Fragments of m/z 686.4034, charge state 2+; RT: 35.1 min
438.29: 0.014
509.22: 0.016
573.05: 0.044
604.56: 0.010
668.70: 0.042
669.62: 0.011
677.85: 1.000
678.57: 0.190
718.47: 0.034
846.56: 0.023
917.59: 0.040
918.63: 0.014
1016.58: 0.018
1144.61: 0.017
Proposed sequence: QVGAVAKPVFVEK (confidence 0.90)
Error: +0.0 ppm
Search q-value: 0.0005
Protein match: Thioredoxin (BT_2229, Q8A5L0)
Order not shown by the fragments: Q1-V2, G3-V5, P8-K13
Assignments:
- 718.47: y6
- 846.56: y7
- 917.59: y8
- 573.05: y11++
- 438.29: b5-NH3
- 677.85: prec-H2O++
- 918.63: y8 isotope

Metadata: The origin of the sample is Bacteroides thetaiotaomicron. Experimental condition: strain: 3731. Digested with trypsin. MS/MS on LTQ Orbitrap Classic, fragmentation by CID. Low-resolution MS/MS; allow 0.5 m/z on fragment masses.